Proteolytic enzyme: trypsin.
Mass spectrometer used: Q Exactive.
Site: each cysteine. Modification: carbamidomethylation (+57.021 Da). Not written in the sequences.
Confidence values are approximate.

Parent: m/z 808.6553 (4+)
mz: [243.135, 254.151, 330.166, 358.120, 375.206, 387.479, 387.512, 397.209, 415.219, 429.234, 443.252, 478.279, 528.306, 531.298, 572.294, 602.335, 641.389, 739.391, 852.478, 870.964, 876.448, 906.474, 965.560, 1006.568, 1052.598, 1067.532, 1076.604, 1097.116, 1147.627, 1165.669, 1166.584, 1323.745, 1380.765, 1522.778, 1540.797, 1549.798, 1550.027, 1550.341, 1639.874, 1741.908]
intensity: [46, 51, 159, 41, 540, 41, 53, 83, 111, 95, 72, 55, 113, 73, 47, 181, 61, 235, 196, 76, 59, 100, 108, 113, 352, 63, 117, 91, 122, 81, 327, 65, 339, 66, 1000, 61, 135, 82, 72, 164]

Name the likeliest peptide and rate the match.
VVSEILESNGSSSMATVCGGTLSLLHAGVPMK
Estimated confidence: 99%

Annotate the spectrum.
[(243.135, "int. EI"), (254.151, "int. GVP"), (330.166, "int. SEI"), (375.206, "y3"), (397.209, "b4-H2O"), (415.219, "b4"), (429.234, "int. VSEI"), (443.252, "int. SEIL"), (528.306, "b5"), (531.298, "y5"), (602.335, "y6"), (641.389, "b6"), (739.391, "y7"), (852.478, "y8"), (870.964, "y17 2+"), (906.474, "y18 2+"), (965.560, "y9"), (1052.598, "y10"), (1165.669, "y11"), (1323.745, "y13"), (1380.765, "y14"), (1522.778, "y15-H2O"), (1540.797, "y15"), (1639.874, "y16")]